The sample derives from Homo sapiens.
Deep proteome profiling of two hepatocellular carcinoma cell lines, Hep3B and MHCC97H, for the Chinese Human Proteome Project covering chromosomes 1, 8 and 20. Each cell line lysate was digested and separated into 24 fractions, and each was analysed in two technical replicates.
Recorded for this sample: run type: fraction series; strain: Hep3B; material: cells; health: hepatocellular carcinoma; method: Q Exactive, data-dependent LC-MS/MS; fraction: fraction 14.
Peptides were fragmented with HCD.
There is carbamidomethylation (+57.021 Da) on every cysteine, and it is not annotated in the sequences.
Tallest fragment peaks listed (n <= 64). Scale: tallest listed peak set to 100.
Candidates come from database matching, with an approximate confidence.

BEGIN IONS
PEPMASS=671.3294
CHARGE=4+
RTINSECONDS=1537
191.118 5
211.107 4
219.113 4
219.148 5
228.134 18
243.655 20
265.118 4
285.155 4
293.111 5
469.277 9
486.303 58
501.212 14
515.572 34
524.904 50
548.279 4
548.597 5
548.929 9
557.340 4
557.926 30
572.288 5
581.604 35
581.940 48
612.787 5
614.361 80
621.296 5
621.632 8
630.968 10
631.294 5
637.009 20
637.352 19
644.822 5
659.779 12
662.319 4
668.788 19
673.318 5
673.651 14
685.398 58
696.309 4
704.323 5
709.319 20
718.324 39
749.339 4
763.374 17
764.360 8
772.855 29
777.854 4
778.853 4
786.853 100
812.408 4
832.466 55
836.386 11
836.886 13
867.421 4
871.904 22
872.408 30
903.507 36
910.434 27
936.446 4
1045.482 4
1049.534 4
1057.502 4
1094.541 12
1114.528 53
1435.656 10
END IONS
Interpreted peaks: y4 at 486.303, y4++ at 243.655, y5 at 557.340, y6 at 614.361, y7 at 685.398, y8 at 832.466, y9 at 903.507, y4-NH3 at 469.277
Proposed sequence: (carb)-CTYRPAMEGPHTVHVAFAGAPITR (90%)
From protein: Filamin-C (FLNC, Q14315)
Location: 438-461
Residues the ladder does not order: C1-V15, P21-R24